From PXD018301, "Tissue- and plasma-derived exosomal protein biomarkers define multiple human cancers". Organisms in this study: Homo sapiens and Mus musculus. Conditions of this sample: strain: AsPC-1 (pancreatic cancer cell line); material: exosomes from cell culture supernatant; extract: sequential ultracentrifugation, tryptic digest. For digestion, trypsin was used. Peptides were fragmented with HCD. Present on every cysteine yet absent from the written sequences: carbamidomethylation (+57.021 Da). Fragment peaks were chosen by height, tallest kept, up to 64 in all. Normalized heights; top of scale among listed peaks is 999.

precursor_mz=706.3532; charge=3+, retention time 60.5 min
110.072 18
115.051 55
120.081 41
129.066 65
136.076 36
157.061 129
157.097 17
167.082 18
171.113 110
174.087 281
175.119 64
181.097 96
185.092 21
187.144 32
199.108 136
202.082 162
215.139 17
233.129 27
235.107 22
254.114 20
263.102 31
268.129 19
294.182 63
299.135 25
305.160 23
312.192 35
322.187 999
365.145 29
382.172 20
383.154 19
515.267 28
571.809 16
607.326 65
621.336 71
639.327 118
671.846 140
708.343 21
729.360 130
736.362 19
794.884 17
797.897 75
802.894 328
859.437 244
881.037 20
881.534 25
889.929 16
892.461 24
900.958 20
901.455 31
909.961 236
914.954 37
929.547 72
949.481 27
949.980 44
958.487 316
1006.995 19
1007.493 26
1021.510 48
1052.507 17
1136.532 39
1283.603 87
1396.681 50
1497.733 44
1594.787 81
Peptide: NSPTLFDEALHRDLADFR
Estimated probability: 0.99
Alternative assignments: nothing close
Mods: none
Molecular formula: C93H141N27O30
Calculated monoisotopic mass: 2116.0338 Da
Error: +1.9 ppm
Matched intensity: 80%
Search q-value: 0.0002
Residues whose order the peaks leave open: N1-S2, L14-D16
Peak assignments: {"110.072": "immonium H", "120.081": "immonium F", "157.097": "internal SP-CO", "167.082": "internal SP-H2O", "171.113": "internal PT-CO", "174.087": "a2", "175.119": "y1", "181.097": "internal PT-H2O", "185.092": "internal SP", "187.144": "internal TL-CO", "199.108": "internal PT", "202.082": "b2", "215.139": "internal TL", "235.107": "internal FD-CO", "263.102": "internal FD", "294.182": "internal PTL-H2O", "299.135": "b3", "305.160": "y2-NH3", "312.192": "internal PTL", "322.187": "y2", "382.172": "b4-H2O", "383.154": "b4-NH3", "515.267": "y8 2+", "571.809": "y9 2+", "607.326": "y10 2+", "621.336": "y5", "639.327": "y16 3+", "671.846": "y11 2+", "729.360": "y12 2+", "736.362": "y6", "802.894": "y13 2+", "859.437": "y14 2+", "889.929": "b16-NH3 2+", "892.461": "y7", "900.958": "y15-H2O 2+", "901.455": "y15-NH3 2+", "909.961": "y15 2+", "949.481": "y16-H2O 2+", "949.980": "y16-NH3 2+", "958.487": "y16 2+"}